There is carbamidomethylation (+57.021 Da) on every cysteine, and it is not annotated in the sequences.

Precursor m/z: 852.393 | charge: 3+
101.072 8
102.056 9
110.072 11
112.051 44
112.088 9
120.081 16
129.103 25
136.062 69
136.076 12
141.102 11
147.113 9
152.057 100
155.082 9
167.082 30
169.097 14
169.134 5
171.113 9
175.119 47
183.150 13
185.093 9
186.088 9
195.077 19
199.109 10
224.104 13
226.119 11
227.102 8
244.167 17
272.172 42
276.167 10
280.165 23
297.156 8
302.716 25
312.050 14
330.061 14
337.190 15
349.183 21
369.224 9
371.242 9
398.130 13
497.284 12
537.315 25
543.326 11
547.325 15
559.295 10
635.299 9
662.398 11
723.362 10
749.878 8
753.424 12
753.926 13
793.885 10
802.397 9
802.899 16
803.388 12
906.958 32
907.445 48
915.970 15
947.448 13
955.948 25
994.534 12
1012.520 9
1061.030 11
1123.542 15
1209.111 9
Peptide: LGPS[Phospho]PIPAQAPRS[Phospho]PQTYAVDSSR (0.85)
Molecular formula: C104H169N31O40P2
Intensity explained: 19%
Bonds covered: 5 of 22
Source protein: Uncharacterized protein (NCU03260, Q7SEG8)
Protein positions: 316-338
Precursor neutral mass: 2554.157 Da
What each peak is: 101.072 = immonium Q; 112.088 = immonium R-NH3; 136.076 = immonium Y; 171.113 = b2; 175.119 = y1; 337.190 = b4-H3PO4; 349.183 = y3; 547.325 = b6-H3PO4; 723.362 = y13-H3PO4 2+; 906.958 = y17-H3PO4 2+; 955.948 = y17 2+; 1123.542 = y10

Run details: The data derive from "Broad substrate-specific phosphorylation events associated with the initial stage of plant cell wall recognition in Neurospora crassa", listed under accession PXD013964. Sample species: Neurospora crassa. Experimental condition: strain: FGSC 2489; genotype: wild type; medium: Vogel's salts, pre-grown on 2% sucrose; treatment: D-xylose; dose: 2 mM; time: 2 minute; extract: IMAC phosphopeptide enrichment. Proteolytic enzyme: trypsin. The instrument in this experiment was Q Exactive.